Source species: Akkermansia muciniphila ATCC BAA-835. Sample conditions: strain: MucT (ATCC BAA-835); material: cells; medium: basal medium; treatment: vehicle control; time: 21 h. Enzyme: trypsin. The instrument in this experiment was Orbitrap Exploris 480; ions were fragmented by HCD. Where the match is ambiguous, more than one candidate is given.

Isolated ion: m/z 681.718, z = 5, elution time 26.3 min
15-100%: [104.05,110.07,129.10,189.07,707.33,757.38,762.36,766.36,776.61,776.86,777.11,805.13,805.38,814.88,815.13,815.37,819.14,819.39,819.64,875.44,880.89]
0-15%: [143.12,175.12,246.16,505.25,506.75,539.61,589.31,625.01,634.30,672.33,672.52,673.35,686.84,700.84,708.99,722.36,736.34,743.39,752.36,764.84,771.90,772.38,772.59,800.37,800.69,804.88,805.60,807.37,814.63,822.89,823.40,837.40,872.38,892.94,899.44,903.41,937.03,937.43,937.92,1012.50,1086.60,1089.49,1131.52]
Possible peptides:
1) MGLYDRAMVKDNHLMTDGNTEHLQECINR (0.99)
Modified residues: none
Formula: C140H226N44O47S4
Calculated mass: 3403.5530 Da
Explained intensity: 35%
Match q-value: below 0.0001
From protein: Probable nicotinate-nucleotide pyrophosphorylase [carboxylating] (Amuc_1263, B2URK3)
Protein positions: 159-187
Peaks accounted for:
M immonium	104.05
y14 2+	815.37
y15 2+	880.89
y6	762.36
H immonium	110.07
y7	875.44
y12 2+	707.33
b13 2+	766.36
b2	189.07
y8 2+	506.75
y5	634.30
y16 2+	937.43
y13 2+	764.84
y8	1012.50
y18 3+	708.99
y4	505.25
y15-NH3 2+	872.38
y1	175.12
b6	736.34
b7	807.37